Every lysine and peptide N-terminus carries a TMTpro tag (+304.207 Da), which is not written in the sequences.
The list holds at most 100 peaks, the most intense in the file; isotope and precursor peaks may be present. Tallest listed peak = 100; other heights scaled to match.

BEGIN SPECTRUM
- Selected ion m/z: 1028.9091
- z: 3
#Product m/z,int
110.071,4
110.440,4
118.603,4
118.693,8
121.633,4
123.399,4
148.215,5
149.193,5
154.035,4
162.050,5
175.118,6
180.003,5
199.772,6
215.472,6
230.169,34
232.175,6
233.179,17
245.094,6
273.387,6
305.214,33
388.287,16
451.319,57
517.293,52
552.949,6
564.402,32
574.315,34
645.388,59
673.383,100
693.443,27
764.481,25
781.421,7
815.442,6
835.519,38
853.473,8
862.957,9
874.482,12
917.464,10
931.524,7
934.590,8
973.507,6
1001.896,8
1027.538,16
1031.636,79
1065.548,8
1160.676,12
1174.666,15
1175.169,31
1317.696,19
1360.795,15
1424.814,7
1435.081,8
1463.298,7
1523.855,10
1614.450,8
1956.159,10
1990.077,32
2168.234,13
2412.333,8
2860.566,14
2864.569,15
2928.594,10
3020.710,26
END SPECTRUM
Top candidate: PDGVPM[Oxidation]PDKYSLEPVAAELK - moderate or PDGVP[Oxidation]MPDKYSLEPVAAELK - very weak
The peaks do not settle the modification site.
Protein match: Phosphoglycerate kinase 1 (Pgk1, P09411) | Species: Mus musculus | Neutral mass: 3083.705 Da
Fragment matches (best match): 451.32 = y1 +K, 564.40 = y2 +L, 693.44 = y3 +E, 764.48 = y4 +A, 835.52 = y5 +A, 934.59 = y6 +V, 1031.64 = y7 +P, 1160.68 = y8 +E, 1360.80 = y10 +SL, 1523.86 = y11 +Y, 1956.16 = y12 +K, 2168.23 = y14 +PD, 2412.33 = y16 +PM[Oxidation], 517.29 = b2 +PD, 574.32 = b3 +G, 673.38 = b4 +V, 917.46 = b6 +PM[Oxidation], 781.42 = b9²⁺ +PDK, 862.96 = b10²⁺ +Y, 1317.70 = b19²⁺, 853.47 = b6-CH4SO, 1065.55 = b8-CH4SO, 1990.08 = b13-CH4SO, 645.39 = a4, 245.09 = internal PM[Oxidation], 305.21 = intact tag

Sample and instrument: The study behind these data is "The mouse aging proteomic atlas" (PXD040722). The analysed material came from Mus musculus. The digestion used trypsin. Spectrometer: Orbitrap Fusion Lumos.